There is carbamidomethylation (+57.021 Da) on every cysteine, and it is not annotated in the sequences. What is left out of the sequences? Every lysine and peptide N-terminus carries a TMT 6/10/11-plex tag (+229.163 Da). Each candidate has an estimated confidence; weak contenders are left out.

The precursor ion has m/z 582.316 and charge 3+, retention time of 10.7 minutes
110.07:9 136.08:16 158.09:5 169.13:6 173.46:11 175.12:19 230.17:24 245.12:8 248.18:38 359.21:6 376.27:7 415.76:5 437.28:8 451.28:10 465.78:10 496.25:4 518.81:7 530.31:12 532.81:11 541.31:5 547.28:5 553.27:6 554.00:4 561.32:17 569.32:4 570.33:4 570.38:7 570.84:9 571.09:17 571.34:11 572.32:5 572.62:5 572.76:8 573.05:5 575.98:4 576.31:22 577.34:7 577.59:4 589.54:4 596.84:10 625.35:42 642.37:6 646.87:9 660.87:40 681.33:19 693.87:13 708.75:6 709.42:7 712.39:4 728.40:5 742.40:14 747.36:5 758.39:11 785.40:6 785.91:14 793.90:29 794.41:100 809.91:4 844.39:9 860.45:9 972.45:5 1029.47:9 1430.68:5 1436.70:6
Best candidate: EKGGAYGAGAYSR (prob. 0.99)
Modified residues: only the fixed ones
Molecular formula: C71[13C]8H123N19[15N]2O23
Monoisotopic mass: 1743.9310 Da
Bond coverage: 12 of 12
Protein match: Presequence protease, mitochondrial (CTHT_0066280, G0SGG8)
Fragment matches: 136.08 imm Y, 158.09 y_1-NH3, 175.12 y_1, 230.17 cleaved tag, 245.12 y_2-NH3, 359.21 b_1, 415.76 b_4²⁺, 451.28 b_5²⁺, 496.25 y_4, 532.81 b_6²⁺, 553.27 y_5, 561.32 b_7²⁺, 576.31 precursor-H2O³⁺, 596.84 b_8²⁺, 625.35 b_9²⁺, 660.87 b_10²⁺, 681.33 y_7, 693.87 y_12²⁺, 742.40 b_11²⁺, 785.91 b_12²⁺, 844.39 y_8, 972.45 y_10, 1029.47 y_11

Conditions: Species sampled: Thermochaetoides thermophila. Sample details: strain: CGMCC 3.17990; material: mycelium; medium: CCM medium; time: 3 days growth; temperature: 30, 50 and 55 °C mixed in one TMT set; fraction: 10. The digestion used trypsin. Recorded with HCD fragmentation (instrument: Q Exactive Plus).